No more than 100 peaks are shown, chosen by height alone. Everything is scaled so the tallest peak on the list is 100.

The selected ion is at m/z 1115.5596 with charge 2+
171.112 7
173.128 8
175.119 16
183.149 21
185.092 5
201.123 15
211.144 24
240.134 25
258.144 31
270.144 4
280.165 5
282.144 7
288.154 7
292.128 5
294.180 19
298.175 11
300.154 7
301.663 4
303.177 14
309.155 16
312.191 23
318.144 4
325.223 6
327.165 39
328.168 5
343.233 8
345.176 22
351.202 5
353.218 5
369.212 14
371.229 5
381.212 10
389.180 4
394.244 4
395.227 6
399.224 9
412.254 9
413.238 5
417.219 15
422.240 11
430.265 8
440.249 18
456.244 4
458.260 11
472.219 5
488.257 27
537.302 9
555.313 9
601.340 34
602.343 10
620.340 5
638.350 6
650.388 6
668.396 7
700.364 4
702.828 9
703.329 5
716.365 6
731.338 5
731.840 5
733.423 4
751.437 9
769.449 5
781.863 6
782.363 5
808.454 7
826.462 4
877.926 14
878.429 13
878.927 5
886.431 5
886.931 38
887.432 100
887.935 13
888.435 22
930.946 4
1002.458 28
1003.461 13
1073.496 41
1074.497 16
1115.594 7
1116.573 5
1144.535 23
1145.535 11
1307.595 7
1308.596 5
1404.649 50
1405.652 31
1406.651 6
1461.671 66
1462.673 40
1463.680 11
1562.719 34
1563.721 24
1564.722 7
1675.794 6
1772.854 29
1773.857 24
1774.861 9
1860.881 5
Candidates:
  IGSLSPLTGPYAADGNDIANGAR - 0.99
Chemical formula: C95H152N28O34
Calculated monoisotopic mass: 2229.1026 Da
Precursor mass error: +0.9 ppm
Intensity explained: 86%
Cleavages seen: 19 of 22
Measured neutral mass: 2229.105 Da
Order not fixed by the main ion series: I1-G2, G15-N16, G21-A22
Matched peaks: 171.112: b2 | 173.128: internal SL-CO | 175.119: y1 | 183.149: internal PL-CO | 185.092: internal SP | 201.123: internal SL | 211.144: internal PL | 240.134: b3-H2O | 258.144: b3 | 270.144: internal SLS-H2O | 280.165: internal LSP-H2O | 288.154: internal SLS | 294.180: internal PLT-H2O | 298.175: internal LSP | 300.154: internal DIA | 303.177: y3 | 312.191: internal PLT | 318.144: internal GPY | 343.233: a4 | 345.176: internal GSLS | 353.218: b4-H2O | 369.212: internal PLTG | 371.229: b4 | 389.180: internal GPYA | 399.224: internal SPLT | 417.219: y4 | 430.265: a5 | 440.249: b5-H2O | 458.260: b5 | 488.257: y5 | 537.302: b6-H2O | 555.313: b6 | 601.340: y6 | 602.343: y6 M+1 | 650.388: b7-H2O | 668.396: b7 | 702.828: y14²⁺ | 703.329: y14²⁺ M+1 | 716.365: y7 | 731.338: y15²⁺ | 731.840: y15²⁺ M+1 | 751.437: b8-H2O | 769.449: b8 | 781.863: y16²⁺ | 782.363: y16²⁺ M+1 | 808.454: b9-H2O | 826.462: b9 | 877.926: y18-H2O²⁺ | 878.429: y18-H2O²⁺ M+1 | 878.927: y18-H2O²⁺ M+2 | 886.931: y18²⁺ | 887.432: y9 | 888.435: y9 M+1 | 1002.458: y10 | 1003.461: y10 M+1 | 1073.496: y11 | 1074.497: y11 M+1 | 1144.535: y12 | 1145.535: y12 M+1 | 1307.595: y13 | 1308.596: y13 M+1 | 1404.649: y14 | 1405.652: y14 M+1 | 1406.651: y14 M+2 | 1461.671: y15 | 1462.673: y15 M+1 | 1463.680: y15 M+2 | 1562.719: y16 | 1563.721: y16 M+1 | 1564.722: y16 M+2 | 1675.794: y17 | 1772.854: y18 | 1773.857: y18 M+1 | 1774.861: y18 M+2

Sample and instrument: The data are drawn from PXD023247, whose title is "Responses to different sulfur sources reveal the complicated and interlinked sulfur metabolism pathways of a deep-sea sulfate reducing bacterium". Taxon: Oceanidesulfovibrio marinus. Sample conditions: run type: fraction series; strain: CS1; material: cells. The peptides come from proteins digested with trypsin. Instrument = Q Exactive Plus; fragmentation = HCD.